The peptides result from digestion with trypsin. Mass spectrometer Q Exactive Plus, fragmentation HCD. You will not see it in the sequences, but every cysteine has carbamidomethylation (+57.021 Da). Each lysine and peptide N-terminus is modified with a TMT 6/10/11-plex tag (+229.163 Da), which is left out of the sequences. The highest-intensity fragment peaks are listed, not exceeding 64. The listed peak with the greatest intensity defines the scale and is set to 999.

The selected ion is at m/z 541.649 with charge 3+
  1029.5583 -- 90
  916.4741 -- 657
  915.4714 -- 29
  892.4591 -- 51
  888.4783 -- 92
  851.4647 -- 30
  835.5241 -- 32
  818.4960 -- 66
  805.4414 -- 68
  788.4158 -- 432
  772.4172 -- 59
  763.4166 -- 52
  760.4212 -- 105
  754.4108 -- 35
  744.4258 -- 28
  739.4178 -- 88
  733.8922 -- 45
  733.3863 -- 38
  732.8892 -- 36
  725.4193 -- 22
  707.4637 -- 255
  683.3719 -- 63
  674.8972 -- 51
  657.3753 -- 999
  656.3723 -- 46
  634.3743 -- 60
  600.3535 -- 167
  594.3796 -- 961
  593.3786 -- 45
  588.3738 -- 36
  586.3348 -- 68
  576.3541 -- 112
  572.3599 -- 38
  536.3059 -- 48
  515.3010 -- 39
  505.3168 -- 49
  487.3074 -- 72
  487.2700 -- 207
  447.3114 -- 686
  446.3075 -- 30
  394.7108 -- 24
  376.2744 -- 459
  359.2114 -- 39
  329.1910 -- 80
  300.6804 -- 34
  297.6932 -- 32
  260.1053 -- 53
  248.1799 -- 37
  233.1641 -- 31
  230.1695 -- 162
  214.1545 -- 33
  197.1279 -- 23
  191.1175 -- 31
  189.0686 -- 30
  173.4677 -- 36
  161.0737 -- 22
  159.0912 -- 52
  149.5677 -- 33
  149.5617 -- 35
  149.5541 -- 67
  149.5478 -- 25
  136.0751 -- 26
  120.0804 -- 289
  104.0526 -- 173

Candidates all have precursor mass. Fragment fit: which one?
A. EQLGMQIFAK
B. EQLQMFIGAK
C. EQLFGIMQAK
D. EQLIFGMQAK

Selected: A, EQLGMQIFAK. Compare the matched b and y ions: 13 for A, 5 for B, 5 for C and 5 for D.

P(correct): 99%
Identified fragments: imm. M = 104.05; imm. F = 120.08; int GM-CO = 161.07; int GM = 189.07; cleaved tag = 230.17; int MQ = 260.11; y3 2+ = 297.69; b1 = 359.21; y1 = 376.27; y2 = 447.31; b2 = 487.27; a3 = 572.36; y3 = 594.38; b3 = 600.35; b4 = 657.38; y4 = 707.46; a5 = 760.42; b5 = 788.42; y5-NH3 = 818.50; y5 = 835.52; a6 = 888.48; b6 = 916.47; b7 = 1029.56